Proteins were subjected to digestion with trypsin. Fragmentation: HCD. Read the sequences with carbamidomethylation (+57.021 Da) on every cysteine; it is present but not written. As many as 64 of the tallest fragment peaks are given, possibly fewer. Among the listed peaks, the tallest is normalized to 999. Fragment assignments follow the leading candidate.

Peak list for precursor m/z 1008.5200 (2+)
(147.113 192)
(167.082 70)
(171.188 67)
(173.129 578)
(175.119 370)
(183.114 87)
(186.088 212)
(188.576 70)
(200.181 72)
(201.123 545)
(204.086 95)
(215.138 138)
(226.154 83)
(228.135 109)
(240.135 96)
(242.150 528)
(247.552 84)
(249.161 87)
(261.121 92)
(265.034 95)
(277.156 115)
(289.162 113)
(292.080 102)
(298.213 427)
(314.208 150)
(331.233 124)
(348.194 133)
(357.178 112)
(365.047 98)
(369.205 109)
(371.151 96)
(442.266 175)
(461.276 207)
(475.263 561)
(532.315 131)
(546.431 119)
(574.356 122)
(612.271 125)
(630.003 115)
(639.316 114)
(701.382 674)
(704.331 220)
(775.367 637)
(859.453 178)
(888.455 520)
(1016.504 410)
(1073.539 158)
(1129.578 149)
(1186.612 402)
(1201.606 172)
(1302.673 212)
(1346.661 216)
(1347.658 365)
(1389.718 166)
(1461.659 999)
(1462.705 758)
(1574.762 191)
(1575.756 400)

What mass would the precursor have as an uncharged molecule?
M = (m/z − 1.00728) × 2 = 2015.025 Da.

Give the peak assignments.
173.129 a2, 175.119 y1, 183.114 b2-H2O, 186.088 int(AN), 201.123 b2, 242.150 int(LQ), 289.162 y2, 314.208 b3, 357.178 int(QID), 442.266 b4, 475.263 y4, 704.331 y6, 775.367 y7, 888.455 y8, 1016.504 y9, 1186.612 y11, 1346.661 y12, 1461.659 y13, 1574.762 y14

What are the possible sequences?
TVLQIDCGLQLANDSVNR (secure)

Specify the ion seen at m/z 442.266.
Peak at m/z 442.266, assigned b4: the first 4 residues (TVLQ), charge 1+.

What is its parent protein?
Sperm-associated antigen 1 (SPAG1, Q07617), residues 546 to 563.